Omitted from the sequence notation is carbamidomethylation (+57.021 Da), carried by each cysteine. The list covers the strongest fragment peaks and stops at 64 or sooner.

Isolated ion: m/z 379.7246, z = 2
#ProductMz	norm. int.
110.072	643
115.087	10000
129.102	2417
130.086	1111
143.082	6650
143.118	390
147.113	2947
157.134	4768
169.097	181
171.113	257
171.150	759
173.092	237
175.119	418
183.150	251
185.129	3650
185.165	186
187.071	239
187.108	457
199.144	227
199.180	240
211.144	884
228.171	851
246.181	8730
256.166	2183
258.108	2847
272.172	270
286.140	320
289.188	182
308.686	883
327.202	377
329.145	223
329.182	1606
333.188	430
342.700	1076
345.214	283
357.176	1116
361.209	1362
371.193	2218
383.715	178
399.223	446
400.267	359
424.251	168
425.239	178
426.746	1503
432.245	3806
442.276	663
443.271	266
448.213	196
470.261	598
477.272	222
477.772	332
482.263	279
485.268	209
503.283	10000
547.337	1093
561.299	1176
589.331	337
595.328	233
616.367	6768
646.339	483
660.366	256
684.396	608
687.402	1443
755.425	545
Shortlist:
1. AALAADVK: 0.99
PTMs: none | Formula: C33H59N9O11 | Share of listed intensity explained: 79% | Bond coverage: 7 of 7 | Species: Burkholderia thailandensis | Observed mass: 757.435 Da
Explained peaks:
147.113: y1
246.181: y2
361.209: y3
432.245: y4
503.283: y5
616.367: y6
308.686: y6++
687.402: y7
143.082: b2
256.166: b3
327.202: b4
129.102: y1-H2O
130.086: y1-NH3
485.268: y5-H2O
115.087: a2
228.171: a3
157.134: int AL-CO
185.129: int AL
187.071: int AD
258.108: int AAD
286.140: int ADV
357.176: int AADV
371.193: int LAAD

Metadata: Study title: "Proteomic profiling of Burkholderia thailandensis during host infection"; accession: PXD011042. Species listed for the study: Homo sapiens and Burkholderia thailandensis. Recorded for this sample: extract: total lysate (input); fraction: gel band 9. The digest was prepared with trypsin. Tandem mass spectra were obtained on Q Exactive.